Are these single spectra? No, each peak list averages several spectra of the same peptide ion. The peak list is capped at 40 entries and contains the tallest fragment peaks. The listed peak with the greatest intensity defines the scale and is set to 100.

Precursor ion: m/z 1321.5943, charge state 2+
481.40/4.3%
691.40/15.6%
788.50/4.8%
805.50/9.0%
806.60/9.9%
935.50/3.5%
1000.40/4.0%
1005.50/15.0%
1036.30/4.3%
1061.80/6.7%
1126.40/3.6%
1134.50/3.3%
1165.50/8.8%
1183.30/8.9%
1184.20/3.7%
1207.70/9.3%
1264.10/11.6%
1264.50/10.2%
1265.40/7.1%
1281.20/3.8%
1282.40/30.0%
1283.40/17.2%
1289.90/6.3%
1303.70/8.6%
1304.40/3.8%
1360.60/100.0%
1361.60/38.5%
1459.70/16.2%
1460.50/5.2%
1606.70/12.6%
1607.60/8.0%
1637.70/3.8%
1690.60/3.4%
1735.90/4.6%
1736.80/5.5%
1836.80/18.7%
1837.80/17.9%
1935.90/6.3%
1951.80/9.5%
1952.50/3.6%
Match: EVYEGEVTEM(+15.99)VPEEAENPLGGYGK
Chance of being right: 0.99
Runners-up: nothing close
Calculated monoisotopic mass: 2641.1741 Da
Backbone bonds with an ion: 13 of 23
Protein match: RuvB-like helicase 1 (rvb1, Q9C0X6)
Location: 130-153
Annotated peaks:
481.40/4.3% (y5+)
691.40/15.6% (y7+)
788.50/4.8% (unknown)
805.50/9.0% (y8+)
806.60/9.9% (unknown)
935.50/3.5% (unknown)
1000.40/4.0% (unknown)
1005.50/15.0% (y10+)
1036.30/4.3% (b9+)
1061.80/6.7% (y20++)
1126.40/3.6% (unknown)
1134.50/3.3% (y11+)
1165.50/8.8% (b10-H2O+)
1183.30/8.9% (b10+)
1184.20/3.7% (b10+ 13C)
1207.70/9.3% (y22++)
1264.10/11.6% (unknown)
1264.50/10.2% (b11-H2O+)
1265.40/7.1% (b11-H2O+ 13C)
1281.20/3.8% (unknown)
1282.40/30.0% (b11+)
1283.40/17.2% (b11+ 13C)
1289.90/6.3% (unknown)
1303.70/8.6% (unknown)
1304.40/3.8% (unknown)
1360.60/100.0% (y13+)
1361.60/38.5% (y13+ 13C)
1459.70/16.2% (y14+)
1460.50/5.2% (y14+ 13C)
1606.70/12.6% (y15+)
1607.60/8.0% (y15+ 13C)
1637.70/3.8% (b14+)
1690.60/3.4% (b15-H2O+)
1735.90/4.6% (y16+)
1736.80/5.5% (y16+ 13C)
1836.80/18.7% (y17+)
1837.80/17.9% (b16+)
1935.90/6.3% (y18+)
1951.80/9.5% (b17+)
1952.50/3.6% (unknown)

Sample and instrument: This sample is of Schizosaccharomyces pombe origin. Fragmented by CID. Low-resolution MS/MS; allow 0.5 m/z on fragment masses.